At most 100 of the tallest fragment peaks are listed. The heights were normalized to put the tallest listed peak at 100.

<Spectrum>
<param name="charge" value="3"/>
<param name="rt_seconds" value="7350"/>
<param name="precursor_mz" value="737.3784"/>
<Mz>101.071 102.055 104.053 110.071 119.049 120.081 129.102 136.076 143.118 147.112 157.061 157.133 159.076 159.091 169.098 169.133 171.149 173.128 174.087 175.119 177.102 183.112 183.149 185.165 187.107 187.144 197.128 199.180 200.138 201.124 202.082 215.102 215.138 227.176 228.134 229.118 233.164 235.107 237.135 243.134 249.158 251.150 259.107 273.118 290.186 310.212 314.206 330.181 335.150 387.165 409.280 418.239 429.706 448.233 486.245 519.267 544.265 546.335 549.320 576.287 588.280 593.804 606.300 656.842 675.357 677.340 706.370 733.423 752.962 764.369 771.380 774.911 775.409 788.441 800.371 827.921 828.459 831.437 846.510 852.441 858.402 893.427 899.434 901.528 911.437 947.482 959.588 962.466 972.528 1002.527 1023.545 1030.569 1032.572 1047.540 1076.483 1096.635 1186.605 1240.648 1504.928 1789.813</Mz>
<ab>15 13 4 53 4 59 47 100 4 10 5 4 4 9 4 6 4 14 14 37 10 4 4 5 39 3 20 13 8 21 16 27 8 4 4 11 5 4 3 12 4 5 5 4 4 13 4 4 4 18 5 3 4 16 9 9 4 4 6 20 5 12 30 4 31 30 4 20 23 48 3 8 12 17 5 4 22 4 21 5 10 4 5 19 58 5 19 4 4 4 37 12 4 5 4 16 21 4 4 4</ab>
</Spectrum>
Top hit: VPVLQLDSGNYLFSASAIC[Carbamidomethyl]R - confident
PTMs: carbamidomethylation on C19
Molecular formula: C98H156N26O30S
Error: -3.1 ppm
Stretches of unproven order: V1-P2, V3-L4, Q5-N10
Identified fragments: imm(Q) (101.071), imm(F) (120.081), imm(Y) (136.076), a(2) (169.133), y(1) (175.119), b(2) (197.128), internal PVL (310.212), y(2) (335.150), b(4) (409.280), y(3) (448.233), y(4) (519.267), y(5) (606.300), y(6) (677.340), y(7) (764.369), y(8)-18 (893.427), y(8) (911.437), b(10) (1023.545), b(11) (1186.605)

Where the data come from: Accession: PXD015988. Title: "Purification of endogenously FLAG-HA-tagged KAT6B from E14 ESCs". This sample is of Mus musculus origin. Conditions of this sample: strain: E14 embryonic stem cells; material: nuclear extract; genotype: endogenous N-terminal FLAG-HA-tagged Kat6b; treatment: FLAG affinity purification, bait KAT6B; extract: anti-FLAG pull-down eluate, in-gel trypsin digest. The protease used was trypsin. Instrument: Orbitrap Fusion Lumos, HCD.